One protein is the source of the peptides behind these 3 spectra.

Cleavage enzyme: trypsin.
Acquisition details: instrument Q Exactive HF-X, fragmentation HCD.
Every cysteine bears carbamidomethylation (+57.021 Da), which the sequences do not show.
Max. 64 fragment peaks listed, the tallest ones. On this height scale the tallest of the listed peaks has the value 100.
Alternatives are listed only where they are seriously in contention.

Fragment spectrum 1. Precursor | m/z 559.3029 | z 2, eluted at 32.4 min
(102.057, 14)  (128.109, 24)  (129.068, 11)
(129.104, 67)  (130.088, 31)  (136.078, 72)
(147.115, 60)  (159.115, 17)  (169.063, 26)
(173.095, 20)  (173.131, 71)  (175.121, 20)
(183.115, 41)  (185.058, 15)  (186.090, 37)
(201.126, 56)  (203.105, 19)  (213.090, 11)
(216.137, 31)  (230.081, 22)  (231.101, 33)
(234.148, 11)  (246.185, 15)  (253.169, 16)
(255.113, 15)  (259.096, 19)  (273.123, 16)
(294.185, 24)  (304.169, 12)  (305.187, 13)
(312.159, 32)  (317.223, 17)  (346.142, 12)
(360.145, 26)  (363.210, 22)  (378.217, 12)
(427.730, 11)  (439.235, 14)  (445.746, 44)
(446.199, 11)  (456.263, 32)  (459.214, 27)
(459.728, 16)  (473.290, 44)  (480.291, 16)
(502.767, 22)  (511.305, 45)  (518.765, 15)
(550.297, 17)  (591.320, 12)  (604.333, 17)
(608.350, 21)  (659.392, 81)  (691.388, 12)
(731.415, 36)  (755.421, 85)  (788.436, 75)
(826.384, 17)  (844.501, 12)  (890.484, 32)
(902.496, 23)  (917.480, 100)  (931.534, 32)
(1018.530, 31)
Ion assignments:
- y1+, 175.12
- y4+, 473.29
- y6+, 659.39
- y7+, 788.44
- y8+, 917.48
- y9+, 1018.53
- b2+, 201.13
- b4+, 459.21
- y4-NH3+, 456.26
- b2-H2O+, 183.12
- b3-H2O+, 312.16
- a2+, 173.13
- precursor-H2O++, 550.30
- internal-SGQ-H2O, 255.11
- internal-SGQ, 273.12
- internal-TEE, 360.15
- E immonium, 102.06
Proposed sequence: VTEEVSGQLR
Match probability: 99%

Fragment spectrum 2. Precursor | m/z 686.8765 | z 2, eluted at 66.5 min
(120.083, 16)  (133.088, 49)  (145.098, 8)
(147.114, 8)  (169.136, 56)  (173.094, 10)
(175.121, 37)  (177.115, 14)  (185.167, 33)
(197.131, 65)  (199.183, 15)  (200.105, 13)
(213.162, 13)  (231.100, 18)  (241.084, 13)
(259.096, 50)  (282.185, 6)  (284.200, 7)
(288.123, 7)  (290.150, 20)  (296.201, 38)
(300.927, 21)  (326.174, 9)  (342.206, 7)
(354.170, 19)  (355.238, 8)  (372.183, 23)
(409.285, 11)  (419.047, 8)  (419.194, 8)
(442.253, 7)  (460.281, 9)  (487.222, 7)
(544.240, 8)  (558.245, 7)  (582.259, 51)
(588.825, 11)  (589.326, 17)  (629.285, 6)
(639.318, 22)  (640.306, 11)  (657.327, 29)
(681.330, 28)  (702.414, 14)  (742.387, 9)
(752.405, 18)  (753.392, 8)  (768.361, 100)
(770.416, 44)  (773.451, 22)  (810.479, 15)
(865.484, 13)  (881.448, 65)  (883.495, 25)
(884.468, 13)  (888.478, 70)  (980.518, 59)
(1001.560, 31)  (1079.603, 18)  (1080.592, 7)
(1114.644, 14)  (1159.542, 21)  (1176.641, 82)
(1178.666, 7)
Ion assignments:
- y1+, 147.11
- y4+, 460.28
- y5+, 589.33
- y6+, 702.41
- y7+, 773.45
- y8+, 888.48
- y9+, 1001.56
- y10+, 1114.64
- b2+, 259.10
- b3+, 372.18
- b2-H2O+, 241.08
- b3-H2O+, 354.17
- a2+, 231.10
- internal-LID, 342.21
Proposed sequence: EELIDAIEEALK
Match probability: 99%
Probable second peptide in the scan: TADQAGLIIPVVISVYEDR (3+, m/z 687.05): b2+ 173.09, y1+ 175.12, b3+ 288.12, y2+ 290.15, y3+ 419.19, b5+ 487.22, b6+ 544.24, y4+ 582.26, b7+ 657.33, y5+ 681.33, y6+ 768.36, b8+ 770.42, y7+ 881.45, b9+ 883.50, y8+ 980.52, y10+ 1176.64

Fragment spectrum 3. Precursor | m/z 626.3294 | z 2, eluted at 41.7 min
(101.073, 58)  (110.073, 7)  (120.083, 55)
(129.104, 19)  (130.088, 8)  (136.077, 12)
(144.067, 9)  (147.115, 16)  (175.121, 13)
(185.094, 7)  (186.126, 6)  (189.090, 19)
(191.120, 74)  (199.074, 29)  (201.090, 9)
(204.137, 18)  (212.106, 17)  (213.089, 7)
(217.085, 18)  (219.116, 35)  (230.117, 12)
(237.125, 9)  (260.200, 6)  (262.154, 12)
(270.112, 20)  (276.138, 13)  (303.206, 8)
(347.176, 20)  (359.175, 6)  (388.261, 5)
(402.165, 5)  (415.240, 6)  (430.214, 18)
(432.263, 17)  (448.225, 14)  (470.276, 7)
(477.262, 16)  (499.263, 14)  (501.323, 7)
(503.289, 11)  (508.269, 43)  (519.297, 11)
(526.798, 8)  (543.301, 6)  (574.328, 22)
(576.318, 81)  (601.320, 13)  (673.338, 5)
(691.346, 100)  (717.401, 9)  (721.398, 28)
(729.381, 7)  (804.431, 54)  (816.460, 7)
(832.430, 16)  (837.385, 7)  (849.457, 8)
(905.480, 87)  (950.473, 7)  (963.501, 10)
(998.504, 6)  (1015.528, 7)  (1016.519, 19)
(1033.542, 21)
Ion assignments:
- y1+, 175.12
- y2+, 262.15
- y4+, 432.26
- y5+, 519.30
- y6+, 576.32
- y7+, 691.35
- y8+, 804.43
- y9+, 905.48
- y10+, 1033.54
- b2+, 219.12
- b3+, 347.18
- b4+, 448.23
- y4-NH3+, 415.24
- y7-H2O+, 673.34
- y10-H2O+, 1015.53
- y10-NH3+, 1016.52
- y10-H2O++, 508.27
- b4-H2O+, 430.21
- b5-H2O+, 543.30
- a2+, 191.12
- internal-QT-H2O, 212.11
- internal-QT, 230.12
- internal-FQ, 276.14
- Q immonium, 101.07
- F immonium, 120.08
Proposed sequence: AFQTLDGSGLSR
Match probability: 99%
Probable second peptide in the scan: DTANQFADQLK (2+, m/z 625.81): y1+ 147.12, b2+ 217.09, y2+ 260.20, y3+ 388.26, b4+ 402.17, y4+ 503.29, y5+ 574.33, y6+ 721.40, y7+ 849.46, y8+ 963.50

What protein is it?
D-alanine--D-alanine ligase (ddl, A0A5F0MGW6, Carnobacterium divergens).

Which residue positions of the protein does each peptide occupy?
EELIDAIEEALK (200-211), VTEEVSGQLR (271-280), AFQTLDGSGLSR (286-297).

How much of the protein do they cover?
34 of its 363 residues (9%).